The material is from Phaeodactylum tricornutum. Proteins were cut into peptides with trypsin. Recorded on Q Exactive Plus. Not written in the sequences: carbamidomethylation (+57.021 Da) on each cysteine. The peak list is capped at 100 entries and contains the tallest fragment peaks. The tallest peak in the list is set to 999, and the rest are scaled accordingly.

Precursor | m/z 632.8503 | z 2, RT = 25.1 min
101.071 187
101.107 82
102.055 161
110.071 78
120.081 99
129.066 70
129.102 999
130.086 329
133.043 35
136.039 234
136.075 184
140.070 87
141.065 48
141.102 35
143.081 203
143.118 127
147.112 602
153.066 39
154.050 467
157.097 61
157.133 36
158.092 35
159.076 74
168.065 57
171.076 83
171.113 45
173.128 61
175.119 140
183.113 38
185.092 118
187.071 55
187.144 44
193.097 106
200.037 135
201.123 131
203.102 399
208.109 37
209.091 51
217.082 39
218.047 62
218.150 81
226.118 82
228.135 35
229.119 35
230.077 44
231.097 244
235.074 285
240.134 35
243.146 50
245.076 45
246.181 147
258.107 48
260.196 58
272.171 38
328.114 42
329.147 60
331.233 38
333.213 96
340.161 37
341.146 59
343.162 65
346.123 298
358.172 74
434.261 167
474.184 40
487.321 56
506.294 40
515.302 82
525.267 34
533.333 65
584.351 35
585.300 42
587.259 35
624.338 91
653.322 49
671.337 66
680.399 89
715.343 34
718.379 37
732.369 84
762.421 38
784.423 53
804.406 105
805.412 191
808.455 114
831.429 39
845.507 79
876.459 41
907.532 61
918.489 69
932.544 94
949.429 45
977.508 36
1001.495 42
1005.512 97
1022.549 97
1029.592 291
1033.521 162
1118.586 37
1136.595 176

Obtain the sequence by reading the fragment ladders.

For precursor m/z 632.8503 and charge 2+: neutral mass 1263.686 Da.

The y series goes from the C-terminus, and its starting value is water plus a proton (19.018):
y1 147.112: +128.094 = K
y2 246.181: +99.069 = V
y3 333.213: +87.032 = S
y4 434.261: +101.048 = T
y5 533.333: +99.072 = V
y6 680.399: +147.066 = F
y7 808.455: +128.056 = Q
y8 907.532: +99.077 = V
y9 1022.549: +115.017 = D
y10 1136.595: +114.046 = N
End of the y ladder to MH+: 128.10 = K

b series from the N-terminal end, starting value H+ (1.007):
b2 243.146: +242.139 = possibly E + L/I, or K + N
b3 358.172: +115.026 = D
b5 585.300: +227.128 = possibly A + R, or L/I + N, or Q + V
b6 732.369: +147.069 = F
b7 831.429: +99.060 = V
b 1118.586: +287.157 = possibly M + R
End of the b ladder to MH+ - H2O: 128.10 = K

Answer: the peptide is KNDVQFVTSVK, with calculated mass 1263.682 Da.

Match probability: 99%
Fragment annotation: 101.071 = imm(Q) | 101.107 = a1 | 120.081 = imm(F) | 129.102 = y1-18 | 130.086 = y1-17 | 147.112 = y1 | 226.118 = b2-17 | 243.146 = b2 | 246.181 = y2 | 329.147 = internal-NDV | 333.213 = y3 | 340.161 = b3-18 | 341.146 = b3-17 | 343.162 = internal-DVQ | 358.172 = b3 | 434.261 = y4 | 533.333 = y5 | 585.300 = b5 | 624.338 = p-17^2+ | 680.399 = y6 | 715.343 = b6-17 | 732.369 = b6 | 808.455 = y7 | 831.429 = b7 | 907.532 = y8 | 1001.495 = b9-18 | 1005.512 = y9-17 | 1022.549 = y9 | 1118.586 = b10 | 1136.595 = y10
Another precursor seems to contribute: SM[+15.9949]PSGTTVQIVK, 2+, precursor 632.33. Ions: 235.074 = b2 | 487.321 = y4 | 845.507 = y8 | 932.544 = y9 | 1029.592 = y10